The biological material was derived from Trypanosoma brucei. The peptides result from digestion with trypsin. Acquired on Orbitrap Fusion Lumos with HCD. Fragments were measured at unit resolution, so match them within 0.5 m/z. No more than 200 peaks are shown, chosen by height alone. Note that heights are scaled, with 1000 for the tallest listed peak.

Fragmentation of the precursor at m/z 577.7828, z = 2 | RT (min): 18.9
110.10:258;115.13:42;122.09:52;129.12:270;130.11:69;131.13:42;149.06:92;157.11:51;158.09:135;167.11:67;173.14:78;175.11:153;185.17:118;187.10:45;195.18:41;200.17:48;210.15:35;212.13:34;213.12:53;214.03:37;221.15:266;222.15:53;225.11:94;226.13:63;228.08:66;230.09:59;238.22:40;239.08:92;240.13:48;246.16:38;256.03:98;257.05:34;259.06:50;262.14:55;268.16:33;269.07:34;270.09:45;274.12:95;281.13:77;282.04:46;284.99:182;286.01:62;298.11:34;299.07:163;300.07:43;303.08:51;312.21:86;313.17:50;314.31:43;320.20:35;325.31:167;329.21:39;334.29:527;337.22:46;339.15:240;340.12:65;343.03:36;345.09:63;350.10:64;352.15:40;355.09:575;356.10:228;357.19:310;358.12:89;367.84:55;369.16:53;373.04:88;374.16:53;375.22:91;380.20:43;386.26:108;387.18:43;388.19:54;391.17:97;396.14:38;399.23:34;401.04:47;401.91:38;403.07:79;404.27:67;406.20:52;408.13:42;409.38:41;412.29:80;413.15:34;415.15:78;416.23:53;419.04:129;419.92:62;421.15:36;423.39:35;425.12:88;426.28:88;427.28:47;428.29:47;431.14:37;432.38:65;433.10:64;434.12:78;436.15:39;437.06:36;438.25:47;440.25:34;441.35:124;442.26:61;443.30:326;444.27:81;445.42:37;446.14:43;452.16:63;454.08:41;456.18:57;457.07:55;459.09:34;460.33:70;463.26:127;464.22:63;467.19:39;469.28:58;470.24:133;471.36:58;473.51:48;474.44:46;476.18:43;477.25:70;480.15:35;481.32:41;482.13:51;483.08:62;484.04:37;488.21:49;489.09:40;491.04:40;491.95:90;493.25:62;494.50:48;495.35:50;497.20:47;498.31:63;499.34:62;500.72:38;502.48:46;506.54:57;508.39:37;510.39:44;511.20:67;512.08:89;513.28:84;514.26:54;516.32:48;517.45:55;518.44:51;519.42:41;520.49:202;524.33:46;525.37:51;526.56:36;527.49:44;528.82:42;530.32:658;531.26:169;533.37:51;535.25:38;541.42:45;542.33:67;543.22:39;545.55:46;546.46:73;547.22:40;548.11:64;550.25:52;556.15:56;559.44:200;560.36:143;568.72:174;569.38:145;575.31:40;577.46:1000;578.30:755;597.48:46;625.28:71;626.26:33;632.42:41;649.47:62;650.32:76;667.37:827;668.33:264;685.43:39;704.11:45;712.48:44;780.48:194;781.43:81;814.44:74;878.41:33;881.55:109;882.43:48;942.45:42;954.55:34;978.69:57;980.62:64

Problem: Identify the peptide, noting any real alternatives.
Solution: DGTTIHSGPGGR
Reliability: 99%

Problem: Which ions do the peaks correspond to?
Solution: 110.10 imm(H), 173.14 b2, 175.11 y1, 246.16 a3, 274.12 b3, 334.29 y7 2+, 357.19 b4-H2O, 358.12 b4-H2O isotope, 375.22 b4, 386.26 y4, 441.35 y9 2+, 443.30 y5, 444.27 y5 isotope, 460.33 a5, 470.24 b5-H2O, 488.21 b5, 491.95 y10 2+, 520.49 y11 2+, 530.32 y6, 531.26 y6 isotope, 568.72 prec-H2O 2+, 625.28 b6, 626.26 b6 isotope, 650.32 y7-NH3, 667.37 y7, 668.33 y7 isotope, 780.48 y8, 781.43 y8 isotope, 881.55 y9, 882.43 y9 isotope